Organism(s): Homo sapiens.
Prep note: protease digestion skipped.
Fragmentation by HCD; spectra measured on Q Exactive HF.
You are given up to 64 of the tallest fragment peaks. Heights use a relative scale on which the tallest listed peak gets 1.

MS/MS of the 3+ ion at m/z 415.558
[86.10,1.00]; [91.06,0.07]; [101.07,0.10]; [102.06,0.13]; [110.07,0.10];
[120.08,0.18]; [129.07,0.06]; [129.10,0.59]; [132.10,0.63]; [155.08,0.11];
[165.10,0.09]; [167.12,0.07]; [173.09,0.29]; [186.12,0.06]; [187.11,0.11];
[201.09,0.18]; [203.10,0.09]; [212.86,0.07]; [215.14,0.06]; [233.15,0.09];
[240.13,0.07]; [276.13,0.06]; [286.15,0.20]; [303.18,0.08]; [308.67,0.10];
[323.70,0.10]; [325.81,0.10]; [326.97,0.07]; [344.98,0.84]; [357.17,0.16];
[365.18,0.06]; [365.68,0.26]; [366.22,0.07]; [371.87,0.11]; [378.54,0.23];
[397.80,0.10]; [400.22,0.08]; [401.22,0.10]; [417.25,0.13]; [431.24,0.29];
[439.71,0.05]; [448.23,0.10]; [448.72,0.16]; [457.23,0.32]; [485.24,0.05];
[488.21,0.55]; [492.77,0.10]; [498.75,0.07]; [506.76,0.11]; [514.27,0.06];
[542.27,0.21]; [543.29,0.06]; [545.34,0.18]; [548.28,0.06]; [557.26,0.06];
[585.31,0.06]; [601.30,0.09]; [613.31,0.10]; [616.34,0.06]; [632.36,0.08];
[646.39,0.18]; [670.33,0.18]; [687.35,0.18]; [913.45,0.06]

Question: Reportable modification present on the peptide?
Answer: Negative.

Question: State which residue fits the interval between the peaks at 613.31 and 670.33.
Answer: The difference is 57.02, which corresponds to glycine (G), residue mass 57.02.

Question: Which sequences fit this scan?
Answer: REQQAGKDVTL (prob. 0.99)

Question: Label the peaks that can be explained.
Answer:
132.10: y1
233.15: y2
632.36: y6
286.15: b2
542.27: b4
613.31: b5
670.33: b6
913.45: b8
457.23: b8^2+
506.76: b9^2+
215.14: y2-H2O
448.23: b8-H2O^2+
448.72: b8-NH3^2+
548.28: b10-H2O^2+
514.27: a4
585.31: a5
400.22: internal GKDV
86.10: imm L/I
101.07: imm Q
102.06: imm E

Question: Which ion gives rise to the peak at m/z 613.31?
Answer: The ion observed at m/z 613.31 is b5. It represents the first 5 residues (REQQA), charge 1+.